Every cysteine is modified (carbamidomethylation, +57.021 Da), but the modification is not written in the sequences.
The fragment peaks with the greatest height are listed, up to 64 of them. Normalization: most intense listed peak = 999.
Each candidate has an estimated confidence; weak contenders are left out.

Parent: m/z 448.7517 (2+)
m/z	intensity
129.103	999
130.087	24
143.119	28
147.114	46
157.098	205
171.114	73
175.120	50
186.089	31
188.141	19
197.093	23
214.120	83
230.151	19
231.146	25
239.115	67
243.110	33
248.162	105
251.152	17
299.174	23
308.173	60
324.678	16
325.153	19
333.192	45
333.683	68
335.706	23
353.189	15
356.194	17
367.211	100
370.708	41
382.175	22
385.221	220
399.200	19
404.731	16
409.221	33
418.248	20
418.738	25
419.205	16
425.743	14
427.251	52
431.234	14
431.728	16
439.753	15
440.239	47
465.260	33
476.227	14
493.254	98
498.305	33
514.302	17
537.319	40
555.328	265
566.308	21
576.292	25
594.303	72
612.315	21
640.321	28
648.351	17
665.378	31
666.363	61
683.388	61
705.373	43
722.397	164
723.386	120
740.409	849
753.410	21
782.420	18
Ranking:
#1 [Carbamyl]-IGQGIHTK (high, 85%)
Mods: carbamylation on the N-terminus; Elemental formula: C38H65N13O12; Error: +1.4 ppm; Intensity explained: 84%; Bonds covered: 7 of 7; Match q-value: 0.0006; Organism: Trichoplusia ni; Observed mass: 895.489 Da; Order not fixed by the main ion series: none
Peak assignments:
y1: 147.114
y2: 248.162
y3: 385.221
y4: 498.305
y5: 555.328
y6: 683.388
y7: 740.409
y7++: 370.708
b1: 157.098
b2: 214.120
b4: 399.200
y1-NH3: 130.087
y2-H2O: 230.151
y3-H2O: 367.211
y5-H2O: 537.319
y6-H2O: 665.378
y6-NH3: 666.363
y6-H2O++: 333.192
y6-NH3++: 333.683
y7-H2O: 722.397
y7-NH3: 723.386
b3-NH3: 325.153
b4-NH3: 382.175
a1: 129.103
prec-NH3++: 440.239
int GI-CO: 143.119
int GI: 171.114
int GQ: 186.089
int HT: 239.115
int GQG: 243.110
int IH: 251.152
int QGI: 299.174
int GIH: 308.173
int GQGI: 356.194
int GIHT: 409.221

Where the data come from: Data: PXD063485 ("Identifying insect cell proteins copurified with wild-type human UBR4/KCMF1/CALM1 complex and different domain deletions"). The sample originates from Trichoplusia ni. Sample conditions: strain: High Five cells; material: purified recombinant human UBR4/KCMF1/CALM1 complex with copurified insect proteins; extract: HisTrap affinity and size-exclusion purification. Enzyme: trypsin. Mass spectrometer Orbitrap Exploris 480, fragmentation HCD.